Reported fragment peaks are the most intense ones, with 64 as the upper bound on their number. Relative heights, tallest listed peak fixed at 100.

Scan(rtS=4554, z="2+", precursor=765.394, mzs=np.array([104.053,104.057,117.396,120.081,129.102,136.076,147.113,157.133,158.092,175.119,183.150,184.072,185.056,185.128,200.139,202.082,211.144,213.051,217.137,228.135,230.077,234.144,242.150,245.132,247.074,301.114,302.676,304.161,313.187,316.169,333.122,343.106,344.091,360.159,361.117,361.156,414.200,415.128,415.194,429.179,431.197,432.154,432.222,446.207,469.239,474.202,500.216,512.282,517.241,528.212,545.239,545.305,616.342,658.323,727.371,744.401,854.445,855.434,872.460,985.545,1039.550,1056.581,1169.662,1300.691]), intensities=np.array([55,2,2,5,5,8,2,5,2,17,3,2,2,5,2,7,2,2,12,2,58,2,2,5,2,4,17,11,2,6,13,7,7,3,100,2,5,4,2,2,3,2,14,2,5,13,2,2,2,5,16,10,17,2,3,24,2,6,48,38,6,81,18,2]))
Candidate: NDMIAIQQALQER, probability 99%
Modifications: none
Backbone bonds with an ion: 11 of 12
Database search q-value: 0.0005
Residues the ladder does not order: N1-D2
Ions assigned:
- b3, 361.12
- y9, 1056.58
- b2, 230.08
- immonium M, 104.05
- y7, 872.46
- y8, 985.55
- y6, 744.40
- y10, 1169.66
- y5, 616.34
- y1, 175.12
- b5, 545.24
- y3, 432.22
- b4, 474.20
- a3, 333.12
- internal MI-CO, 217.14
- y2, 304.16
- y4, 545.31
- b3-NH3, 344.09
- a2, 202.08
- b3-H2O, 343.11
- y9-NH3, 1039.55
- y7-NH3, 855.43
- internal MIA, 316.17
- internal IA-CO, 157.13
- internal MI, 245.13
- internal IA, 185.13
- b5-NH3, 528.21
- internal DMIA, 431.20
- internal DMI, 360.16
- y6-NH3, 727.37
- internal IQ, 242.15
- y7-H2O, 854.45
- y1-NH3, 158.09
- b6, 658.32
- y3-NH3, 415.19
- internal DM, 247.07
- a5, 517.24
- a4, 446.21
- b2-NH3, 213.05
- internal AIQ, 313.19

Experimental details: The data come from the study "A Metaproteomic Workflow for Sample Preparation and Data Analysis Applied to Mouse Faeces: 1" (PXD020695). Faecal microbial cells extracted in phosphate/Tween buffer, SDS lysis with bead beating, acetone/methanol precipitation, LysC/trypsin digestion, C18 StageTips; EASY-nLC 1200 with 20 cm C18 column, 113 min gradient, Q Exactive HF top-12 DDA with HCD. The sample: organism: mouse gut metagenome; material: faeces. Digestion was done with trypsin. The mass spectrometer used was Q Exactive HF, with HCD as the fragmentation method.